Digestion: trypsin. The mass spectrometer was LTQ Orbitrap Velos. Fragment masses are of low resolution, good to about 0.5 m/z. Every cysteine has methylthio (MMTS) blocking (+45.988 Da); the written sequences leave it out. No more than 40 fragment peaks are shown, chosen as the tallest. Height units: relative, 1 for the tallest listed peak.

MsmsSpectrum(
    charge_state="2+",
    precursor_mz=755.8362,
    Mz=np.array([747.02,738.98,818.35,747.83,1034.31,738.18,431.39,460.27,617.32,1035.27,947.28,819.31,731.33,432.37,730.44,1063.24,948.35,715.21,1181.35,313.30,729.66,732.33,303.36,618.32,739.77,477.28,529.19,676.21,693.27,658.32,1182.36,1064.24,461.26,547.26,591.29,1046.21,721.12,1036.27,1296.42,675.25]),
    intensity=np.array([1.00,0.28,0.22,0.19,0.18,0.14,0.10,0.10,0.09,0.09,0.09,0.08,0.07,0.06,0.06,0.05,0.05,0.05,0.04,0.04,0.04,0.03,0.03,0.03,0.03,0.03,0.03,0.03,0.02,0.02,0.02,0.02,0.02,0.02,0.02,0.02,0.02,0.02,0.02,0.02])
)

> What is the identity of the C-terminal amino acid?
Residue: arginine (R).

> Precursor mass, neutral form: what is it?
Mass (neutral) 1509.658 Da, computed as (m/z − 1.00728) × 2.

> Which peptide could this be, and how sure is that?
QSNFSESNWQQR [99%]

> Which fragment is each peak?
* 303.36 = y2
* 431.39 = y3
* 460.27 = b4-NH3
* 461.26 = b4-NH3 13C
* 477.28 = b4
* 547.26 = b5-NH3
* 591.29 = y9^2
* 617.32 = y4
* 618.32 = y4 13C
* 675.25 = b6-H2O
* 676.21 = b6-NH3
* 693.27 = b6
* 731.33 = y5
* 732.33 = y5 13C
* 747.02 = parent-H2O^2
* 818.35 = y6
* 819.31 = y6 13C
* 947.28 = y7
* 948.35 = y7 13C
* 1034.31 = y8
* 1035.27 = y8 13C
* 1063.24 = b9-NH3
* 1064.24 = b9-NH3 13C
* 1181.35 = y9
* 1182.36 = y9 13C

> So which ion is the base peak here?
Peak at m/z 747.02, assigned parent-H2O^2: the whole peptide after loss of water.

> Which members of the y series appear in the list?
y2, y3, y4, y5, y6, y7, y8 and y9.